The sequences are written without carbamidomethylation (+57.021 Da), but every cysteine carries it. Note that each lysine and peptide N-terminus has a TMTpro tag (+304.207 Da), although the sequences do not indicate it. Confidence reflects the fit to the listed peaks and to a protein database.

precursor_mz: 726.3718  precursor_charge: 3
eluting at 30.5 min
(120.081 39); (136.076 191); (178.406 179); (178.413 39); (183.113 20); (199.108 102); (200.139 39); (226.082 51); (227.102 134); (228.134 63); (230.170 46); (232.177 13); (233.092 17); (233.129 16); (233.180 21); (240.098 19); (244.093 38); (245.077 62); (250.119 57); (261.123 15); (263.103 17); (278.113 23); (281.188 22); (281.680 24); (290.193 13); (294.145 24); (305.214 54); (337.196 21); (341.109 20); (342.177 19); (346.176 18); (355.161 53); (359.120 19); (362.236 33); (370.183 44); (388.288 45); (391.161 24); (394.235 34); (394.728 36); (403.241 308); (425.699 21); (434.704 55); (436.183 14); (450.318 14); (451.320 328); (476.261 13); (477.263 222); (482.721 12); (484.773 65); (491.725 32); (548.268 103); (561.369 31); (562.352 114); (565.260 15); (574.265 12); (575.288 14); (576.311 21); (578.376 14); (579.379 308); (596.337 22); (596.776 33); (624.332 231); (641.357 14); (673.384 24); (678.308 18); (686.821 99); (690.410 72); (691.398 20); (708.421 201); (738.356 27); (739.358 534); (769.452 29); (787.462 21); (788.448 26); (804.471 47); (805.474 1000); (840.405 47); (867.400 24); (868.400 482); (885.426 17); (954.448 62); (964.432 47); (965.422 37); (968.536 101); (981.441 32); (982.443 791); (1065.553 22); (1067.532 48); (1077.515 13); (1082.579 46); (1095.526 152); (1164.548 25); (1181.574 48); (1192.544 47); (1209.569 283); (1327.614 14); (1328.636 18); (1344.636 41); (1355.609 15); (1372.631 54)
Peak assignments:
120.081: imm. F
136.076: imm. Y
199.108: int(PE-CO)
200.139: int(NL-CO)
226.082: int(EN-H2O)
227.102: int(PE)
228.134: int(NL)
233.129: int(YP-CO)
244.093: int(EN)
245.077: int(DE)
250.119: int(NY-CO)
261.123: int(YP)
263.103: int(DF)
278.113: int(NY)
281.680: y2-NH3^2
290.193: y2^2
305.214: whole tag
341.109: int(DEN-H2O)
342.177: int(NLN)
355.161: int(PEQ)
359.120: int(DEN)
362.236: b1
394.235: y4-H2O^2
394.728: y4-NH3^2
403.241: y4^2
451.320: y1
476.261: y5-NH3^2
477.263: b2
484.773: y5^2
561.369: y2-H2O
562.352: y2-NH3
579.379: y2
596.337: a3
624.332: b3
690.410: y3-H2O
691.398: y3-NH3
708.421: y3
739.358: b4
787.462: y4-H2O
788.448: y4-NH3
805.474: y4
840.405: a5
868.400: b5
954.448: a6
964.432: b6-H2O
965.422: b6-NH3
968.536: y5
982.443: b6
1065.553: y6-NH3
1067.532: a7
1077.515: b7-H2O
1082.579: y6
1095.526: b7
1181.574: a8
1192.544: b8-NH3
1209.569: b8
1344.636: a9
1355.609: b9-NH3
1372.631: b9
Candidate: GDFDENLNYPEQK - 99%
Modifications: only the fixed ones | Explained intensity: 84% | Bond coverage: 12 of 12 | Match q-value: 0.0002 | Protein's organism: Homo sapiens | Measured neutral mass: 2176.094 Da

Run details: Source species: Homo sapiens. Sample conditions: strain: HCT116; material: cell lysate; extract: soluble fraction after 48-58 °C heat gradient; multiplexed treatments: water control, O-acetyl-ADP-ribose, ADP-ribose, nicotinamide, NAD, AMP (1 mM each). Cleaved with trypsin. The instrument was Orbitrap Fusion Lumos, and the fragmentation method was HCD.